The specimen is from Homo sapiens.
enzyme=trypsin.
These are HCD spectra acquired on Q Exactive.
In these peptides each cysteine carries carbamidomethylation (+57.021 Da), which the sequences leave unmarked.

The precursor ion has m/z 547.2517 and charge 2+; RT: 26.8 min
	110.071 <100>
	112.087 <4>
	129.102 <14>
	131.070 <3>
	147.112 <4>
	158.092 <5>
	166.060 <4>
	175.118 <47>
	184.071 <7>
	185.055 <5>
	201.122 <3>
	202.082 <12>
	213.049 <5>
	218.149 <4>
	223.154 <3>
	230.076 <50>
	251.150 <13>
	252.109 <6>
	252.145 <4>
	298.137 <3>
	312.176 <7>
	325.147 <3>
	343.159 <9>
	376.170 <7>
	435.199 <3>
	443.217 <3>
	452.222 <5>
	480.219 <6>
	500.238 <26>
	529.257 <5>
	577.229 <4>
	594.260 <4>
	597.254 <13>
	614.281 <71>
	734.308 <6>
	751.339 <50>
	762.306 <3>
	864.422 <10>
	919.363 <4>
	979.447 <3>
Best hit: NDLHNGMHR (prob. 99%)
Theoretical neutral mass: 1092.4883 Da
Error: +0.5 ppm
Backbone bonds with an ion: 8 of 8
Species: Homo sapiens
Precursor neutral mass: 1092.489 Da
Residues the ladder does not order: none
Fragment assignments: 110.07: Imm-H; 112.09: Imm-R-NH3; 158.09: y1-NH3; 175.12: y1; 202.08: a2; 213.05: b2-NH3; 223.15: LH-CO internal; 230.08: b2; 251.15: LH internal; 252.11: HN internal; 312.18: y2; 325.15: b3-H2O; 343.16: b3; 376.17: y6++; 443.22: y3; 452.22: a4; 480.22: b4; 500.24: y4; 577.23: b5-NH3; 594.26: b5; 597.25: y5-NH3; 614.28: y5; 734.31: y6-NH3; 751.34: y6; 864.42: y7; 979.45: y8